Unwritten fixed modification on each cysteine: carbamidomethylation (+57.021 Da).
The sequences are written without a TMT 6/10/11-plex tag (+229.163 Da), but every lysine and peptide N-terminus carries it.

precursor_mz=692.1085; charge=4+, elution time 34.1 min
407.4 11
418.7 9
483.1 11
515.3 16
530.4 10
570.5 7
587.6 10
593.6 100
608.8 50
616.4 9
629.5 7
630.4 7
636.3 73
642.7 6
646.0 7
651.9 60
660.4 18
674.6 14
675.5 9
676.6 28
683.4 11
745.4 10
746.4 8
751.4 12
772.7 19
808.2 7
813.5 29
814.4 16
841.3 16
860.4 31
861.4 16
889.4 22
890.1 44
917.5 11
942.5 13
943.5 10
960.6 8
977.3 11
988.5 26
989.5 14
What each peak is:
m/z 530.4: y5
m/z 629.5: y6
m/z 813.5: y8
m/z 407.4: y8(2+)
m/z 942.5: y9
m/z 772.7: y12(2+)
m/z 636.3: y16(3+)
m/z 674.6: y17(3+)
m/z 515.3: b3
m/z 616.4: b4
m/z 745.4: b5
m/z 860.4: b6
m/z 917.5: b7
m/z 988.5: b8
m/z 570.5: b12(3+)
m/z 608.8: b13(3+)
m/z 977.3: b14(2+)
m/z 651.9: b14(3+)
m/z 593.6: y14(3+) or y11(2+)
m/z 889.4: y14(2+) or a7
m/z 814.4: y8 M+1
m/z 861.4: b6 M+1
m/z 943.5: y9 M+1
m/z 989.5: b8 M+1
Matches:
1. IGN(deam)TEDGAPHKEDEPSVGQVAR (prob. 95%)
Elemental formula: C111[13C]8H191N31[15N]2O42 | Error: +0.6 ppm | Explained intensity: 73% | Organism: Homo sapiens | Stretches of unproven order: I1-N3, P9-H10, K11-E12, P15-S16, G18-R22

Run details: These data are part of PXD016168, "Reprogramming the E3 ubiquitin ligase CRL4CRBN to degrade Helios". The biological material was derived from Homo sapiens. Sample conditions: run type: fraction series; strain: Jurkat; material: cells; health: T-cell acute lymphoblastic leukemia cell line; time: 4 hours; tmt channels: vehicle (DMSO) x3, ALV1 1 µM, ALV2 1 µM; fraction: 4. Protein cleavage by trypsin. Data were collected with CID fragmentation on Orbitrap Fusion Lumos. Fragment tolerance: 0.5 m/z.